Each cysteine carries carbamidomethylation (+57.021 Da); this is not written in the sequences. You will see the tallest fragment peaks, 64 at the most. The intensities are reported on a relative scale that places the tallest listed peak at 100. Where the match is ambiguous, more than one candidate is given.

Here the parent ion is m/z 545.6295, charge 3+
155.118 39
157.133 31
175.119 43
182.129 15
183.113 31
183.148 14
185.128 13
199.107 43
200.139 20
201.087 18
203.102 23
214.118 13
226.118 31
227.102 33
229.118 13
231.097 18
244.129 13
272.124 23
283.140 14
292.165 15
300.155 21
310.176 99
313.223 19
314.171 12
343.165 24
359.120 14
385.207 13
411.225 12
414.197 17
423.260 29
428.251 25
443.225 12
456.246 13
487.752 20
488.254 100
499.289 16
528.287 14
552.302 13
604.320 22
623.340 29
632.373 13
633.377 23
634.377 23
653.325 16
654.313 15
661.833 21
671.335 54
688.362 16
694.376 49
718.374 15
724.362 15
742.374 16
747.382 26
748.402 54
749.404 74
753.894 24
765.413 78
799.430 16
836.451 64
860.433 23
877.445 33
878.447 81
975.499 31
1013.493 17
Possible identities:
#1 KAIDAGDKAAAAEIYK (99%)
Modifications: none; Molecular formula: C72H119N19O24; Calculated mass: 1633.8675 Da; Measured neutral mass: 1633.867 Da; Stretches of unproven order: G6-D7, Y15-K16
Labelled peaks: 310.176 y2+ | 765.413 y7+ | 836.451 y8+ | 671.335 b7+ | 694.376 y6+ | 183.113 b2-NH3+ | 157.133 int(AI-CO) | 623.340 y5+ | 423.260 y3+ | 428.251 b4+ | 753.894 y15++ | 272.124 int(AAE) | 604.320 y12++ | 661.833 y13++ | 300.155 int(AID) | 200.139 b2+ | 313.223 b3+ | 201.087 int(AE) | 499.289 b5+ | 653.325 b7-H2O+ | 799.430 b8+ | 718.374 y14++ | 654.313 b7-NH3+ | 292.165 y2-H2O+ | 182.129 b2-H2O+ | 359.120 int(DAGD) | 229.118 int(ID) | 552.302 y4+ | 185.128 int(AI) | 214.118 int(AAA) | 385.207 int(AAEI) | 244.129 int(DK) | 411.225 b4-NH3+ | 314.171 int(AEI)

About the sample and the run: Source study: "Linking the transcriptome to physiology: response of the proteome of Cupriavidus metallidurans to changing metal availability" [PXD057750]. Sample species: Cupriavidus metallidurans CH34. The peptides come from proteins digested with trypsin. Spectra were recorded on Orbitrap Exploris 480 using HCD fragmentation.